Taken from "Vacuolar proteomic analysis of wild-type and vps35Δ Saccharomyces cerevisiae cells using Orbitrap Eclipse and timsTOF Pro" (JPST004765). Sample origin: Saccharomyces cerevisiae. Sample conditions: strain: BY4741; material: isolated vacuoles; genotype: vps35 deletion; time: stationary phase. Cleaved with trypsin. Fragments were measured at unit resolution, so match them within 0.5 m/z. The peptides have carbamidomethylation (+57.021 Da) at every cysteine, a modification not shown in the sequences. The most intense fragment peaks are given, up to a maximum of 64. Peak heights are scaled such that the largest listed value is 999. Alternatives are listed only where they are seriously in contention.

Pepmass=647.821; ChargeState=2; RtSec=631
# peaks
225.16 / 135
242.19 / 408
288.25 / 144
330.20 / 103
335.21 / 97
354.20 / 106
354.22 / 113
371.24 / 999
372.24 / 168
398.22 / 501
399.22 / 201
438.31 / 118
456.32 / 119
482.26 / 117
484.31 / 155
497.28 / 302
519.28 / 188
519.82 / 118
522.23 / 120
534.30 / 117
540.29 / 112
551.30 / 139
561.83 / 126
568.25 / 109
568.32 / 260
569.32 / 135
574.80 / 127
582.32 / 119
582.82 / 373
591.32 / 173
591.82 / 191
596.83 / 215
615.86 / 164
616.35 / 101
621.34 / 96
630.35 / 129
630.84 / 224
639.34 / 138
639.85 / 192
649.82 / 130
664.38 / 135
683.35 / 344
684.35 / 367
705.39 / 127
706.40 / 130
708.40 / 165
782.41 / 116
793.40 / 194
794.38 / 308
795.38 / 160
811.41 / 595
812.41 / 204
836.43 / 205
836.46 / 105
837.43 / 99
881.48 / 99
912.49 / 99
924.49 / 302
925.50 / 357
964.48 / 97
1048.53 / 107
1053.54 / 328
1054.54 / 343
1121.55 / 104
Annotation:
225.16: b2-17
242.19: b2
354.22: b3-17
371.24: b3
372.24: b3+i
398.22: y3
456.32: a4
484.31: b4
497.28: y4
551.30: y5-17
568.32: y5
591.32: y10^2
683.35: y6
793.40: y7-18
794.38: y7-17
795.38: y7-17+i
811.41: y7
812.41: y7+i
924.49: y8
1053.54: y9
Proposed peptides:
1. IQEIQDAVHNQ: firm
Modifications: none | Elemental formula: C54H87N17O20 | Explained intensity: 47% | Bond coverage: 8 of 10 | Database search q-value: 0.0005 | Specificity: one end was not made by the enzyme